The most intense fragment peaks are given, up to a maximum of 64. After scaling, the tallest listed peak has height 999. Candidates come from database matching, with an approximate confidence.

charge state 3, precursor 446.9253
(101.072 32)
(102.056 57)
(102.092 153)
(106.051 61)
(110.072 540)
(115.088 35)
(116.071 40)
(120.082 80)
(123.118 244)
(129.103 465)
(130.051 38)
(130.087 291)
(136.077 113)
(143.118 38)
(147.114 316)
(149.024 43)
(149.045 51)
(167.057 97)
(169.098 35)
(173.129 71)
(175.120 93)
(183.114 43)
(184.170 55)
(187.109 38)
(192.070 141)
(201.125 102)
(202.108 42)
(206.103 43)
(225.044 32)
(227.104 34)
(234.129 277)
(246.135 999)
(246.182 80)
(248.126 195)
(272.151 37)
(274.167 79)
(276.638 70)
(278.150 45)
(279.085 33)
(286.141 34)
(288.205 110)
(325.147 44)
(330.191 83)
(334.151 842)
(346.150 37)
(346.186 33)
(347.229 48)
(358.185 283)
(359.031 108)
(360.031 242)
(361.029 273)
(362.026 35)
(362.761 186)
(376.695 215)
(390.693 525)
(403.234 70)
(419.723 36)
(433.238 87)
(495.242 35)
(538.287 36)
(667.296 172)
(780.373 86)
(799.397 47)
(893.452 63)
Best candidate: RSGGHGDLLVTVK
Est. probability: 99%
Alternatives: nothing close
Precursor error: +9.3 ppm; Explained intensity: 49%; Protein match: Chaperone protein DnaJ (dnaJ, A0QQD0)
Identified fragments:
(101.072 32) <none>
(102.056 57) <none>
(102.092 153) <none>
(106.051 61) <none>
(110.072 540) <immonium H>
(115.088 35) <none>
(116.071 40) <none>
(120.082 80) <none>
(123.118 244) <none>
(129.103 465) <y1-18>
(130.051 38) <none>
(130.087 291) <y1-17>
(136.077 113) <none>
(143.118 38) <none>
(147.114 316) <y1>
(149.024 43) <none>
(149.045 51) <none>
(167.057 97) <none>
(169.098 35) <none>
(173.129 71) <int(VT-28)>
(175.120 93) <none>
(183.114 43) <int(VT-18)>
(184.170 55) <none>
(187.109 38) <none>
(192.070 141) <none>
(201.125 102) <int(VT)>
(202.108 42) <none>
(206.103 43) <none>
(225.044 32) <none>
(227.104 34) <none>
(234.129 277) <none>
(246.135 999) <none>
(246.182 80) <y2>
(248.126 195) <b5^2+>
(272.151 37) <none>
(274.167 79) <none>
(276.638 70) <b6^2+>
(278.150 45) <none>
(279.085 33) <none>
(286.141 34) <int(GDL)>
(288.205 110) <none>
(325.147 44) <b7-18^2+>
(330.191 83) <a4>
(334.151 842) <b7^2+>
(346.150 37) <none>
(346.186 33) <none>
(347.229 48) <y3>
(358.185 283) <b4>
(359.031 108) <none>
(360.031 242) <none>
(361.029 273) <none>
(362.026 35) <none>
(362.761 186) <none>
(376.695 215) <none>
(390.693 525) <b8^2+>
(403.234 70) <none>
(419.723 36) <none>
(433.238 87) <none>
(495.242 35) <b5>
(538.287 36) <b11-18^2+>
(667.296 172) <b7>
(780.373 86) <b8>
(799.397 47) <none>
(893.452 63) <b9>

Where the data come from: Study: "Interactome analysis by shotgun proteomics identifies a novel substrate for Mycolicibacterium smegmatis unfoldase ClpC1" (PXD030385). Taxon: Mycolicibacterium smegmatis MC2 155. enzyme=trypsin. Instrument used: Q Exactive.